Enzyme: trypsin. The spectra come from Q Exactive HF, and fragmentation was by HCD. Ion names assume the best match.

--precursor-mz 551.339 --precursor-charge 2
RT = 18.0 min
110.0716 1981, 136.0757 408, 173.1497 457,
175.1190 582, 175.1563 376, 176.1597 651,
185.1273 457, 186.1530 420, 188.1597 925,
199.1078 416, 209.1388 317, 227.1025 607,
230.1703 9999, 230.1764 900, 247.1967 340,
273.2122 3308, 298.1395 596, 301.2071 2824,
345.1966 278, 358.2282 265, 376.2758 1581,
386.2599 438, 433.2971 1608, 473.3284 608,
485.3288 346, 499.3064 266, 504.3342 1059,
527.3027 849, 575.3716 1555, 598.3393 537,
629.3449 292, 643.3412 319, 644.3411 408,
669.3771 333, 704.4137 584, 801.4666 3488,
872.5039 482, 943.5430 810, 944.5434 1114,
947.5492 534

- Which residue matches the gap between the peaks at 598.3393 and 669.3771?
  Difference 71.0378, in line with alanine (A) (residue mass 71.0371).

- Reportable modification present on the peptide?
  Yes, the peptide is modified: a TMT 6/10/11-plex tag on the N-terminus, deamidation on Q3 and a TMT 6/10/11-plex tag on K7.

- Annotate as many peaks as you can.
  {"y1": 376.2758, "y2": 433.2971, "y3": 504.3342, "y4": 575.3716, "y5": 704.4137, "y6": 801.4666, "b1": 301.2071, "b3": 527.3027, "b4": 598.3393, "b5": 669.3771, "a1": 273.2122, "a3": 499.3064, "int PQ(deam)-CO": 199.1078, "int PQ(deam)": 227.1025, "int PQ(deam)A": 298.1395, "tag ion": 230.1703}

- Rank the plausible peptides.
  (tmt)-APQ(deam)AAGK(tmt)
Reliability: near certain, 99%